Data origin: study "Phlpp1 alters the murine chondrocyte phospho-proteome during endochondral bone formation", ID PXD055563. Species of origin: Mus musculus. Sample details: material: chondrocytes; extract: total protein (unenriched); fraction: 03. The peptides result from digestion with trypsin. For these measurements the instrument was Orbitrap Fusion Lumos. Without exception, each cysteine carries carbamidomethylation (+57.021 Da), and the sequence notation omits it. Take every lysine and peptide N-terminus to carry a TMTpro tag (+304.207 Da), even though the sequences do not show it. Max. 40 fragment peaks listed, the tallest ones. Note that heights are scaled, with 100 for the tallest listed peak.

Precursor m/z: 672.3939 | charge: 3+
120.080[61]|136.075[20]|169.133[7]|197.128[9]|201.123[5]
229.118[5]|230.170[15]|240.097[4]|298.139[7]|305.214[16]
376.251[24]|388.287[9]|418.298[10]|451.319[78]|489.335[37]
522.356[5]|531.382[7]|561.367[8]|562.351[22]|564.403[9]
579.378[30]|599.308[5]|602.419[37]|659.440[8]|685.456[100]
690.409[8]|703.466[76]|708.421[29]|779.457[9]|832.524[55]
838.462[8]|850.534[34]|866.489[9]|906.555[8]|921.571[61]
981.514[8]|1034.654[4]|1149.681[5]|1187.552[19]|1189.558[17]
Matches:
#1 AILTFALDSAEQK [confident]
Modified residues: only the fixed ones
Calculated mass: 2014.1596 Da
Mass error: +0.1 ppm
Residues whose order the peaks leave open: none
Peak identities: immonium F at 120.080, LD-CO internal at 201.123, LD internal at 229.118, intact tag at 305.214, b1 at 376.251, y1 at 451.319, b2 at 489.335, y2-H2O at 561.367, y2-NH3 at 562.351, y2 at 579.378, b3 at 602.419, b4-H2O at 685.456, y3-H2O at 690.409, b4 at 703.466, y3 at 708.421, y4 at 779.457, b5-H2O at 832.524, b5 at 850.534, y5 at 866.489, b6 at 921.571, y6 at 981.514, b7 at 1034.654, b8 at 1149.681